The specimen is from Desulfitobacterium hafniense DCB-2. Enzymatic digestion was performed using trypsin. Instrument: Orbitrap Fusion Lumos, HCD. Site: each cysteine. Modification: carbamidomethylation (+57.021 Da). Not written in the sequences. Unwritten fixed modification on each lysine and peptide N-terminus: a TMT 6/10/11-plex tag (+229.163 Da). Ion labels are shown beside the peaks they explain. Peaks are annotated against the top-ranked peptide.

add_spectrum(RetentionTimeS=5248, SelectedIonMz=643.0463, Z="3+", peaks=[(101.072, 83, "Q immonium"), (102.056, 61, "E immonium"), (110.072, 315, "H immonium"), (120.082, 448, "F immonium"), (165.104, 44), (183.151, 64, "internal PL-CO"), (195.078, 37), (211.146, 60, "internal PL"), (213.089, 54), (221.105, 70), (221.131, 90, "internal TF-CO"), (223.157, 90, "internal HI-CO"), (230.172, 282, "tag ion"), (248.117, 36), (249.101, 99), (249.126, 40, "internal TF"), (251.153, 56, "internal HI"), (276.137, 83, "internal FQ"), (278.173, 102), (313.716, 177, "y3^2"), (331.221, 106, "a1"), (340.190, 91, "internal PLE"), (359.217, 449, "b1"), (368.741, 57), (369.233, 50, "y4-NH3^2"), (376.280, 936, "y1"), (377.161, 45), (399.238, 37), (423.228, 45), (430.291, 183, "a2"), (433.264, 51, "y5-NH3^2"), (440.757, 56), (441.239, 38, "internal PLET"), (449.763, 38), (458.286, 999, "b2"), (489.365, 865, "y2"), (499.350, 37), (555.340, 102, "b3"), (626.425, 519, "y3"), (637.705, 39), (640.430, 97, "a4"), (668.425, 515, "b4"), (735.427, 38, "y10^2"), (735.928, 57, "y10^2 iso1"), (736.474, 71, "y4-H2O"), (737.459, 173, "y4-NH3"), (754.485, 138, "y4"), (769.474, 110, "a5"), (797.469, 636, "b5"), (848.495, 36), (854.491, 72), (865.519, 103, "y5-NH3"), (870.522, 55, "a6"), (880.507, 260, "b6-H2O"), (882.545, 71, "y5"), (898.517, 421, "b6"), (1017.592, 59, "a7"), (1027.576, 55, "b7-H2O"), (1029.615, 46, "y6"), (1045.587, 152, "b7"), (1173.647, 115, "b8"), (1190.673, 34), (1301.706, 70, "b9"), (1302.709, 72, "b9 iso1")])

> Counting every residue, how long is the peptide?
Its length is 12 residues.

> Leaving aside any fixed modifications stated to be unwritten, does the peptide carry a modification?
No, none.

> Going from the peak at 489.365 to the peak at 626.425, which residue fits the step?
The residue mass of histidine (H) is 137.059, which matches the gap of 137.060.

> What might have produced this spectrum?
EVPLETFQQHIK 99%

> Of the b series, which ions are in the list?
b1, b2, b3, b4, b5, b6, b7, b8 and b9.

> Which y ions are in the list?
y1, y2, y3, y4, y5, y6 and y10.

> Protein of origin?
Lipolytic protein G-D-S-L family (Dhaf_4411, B8FVL4), residues 128 to 139.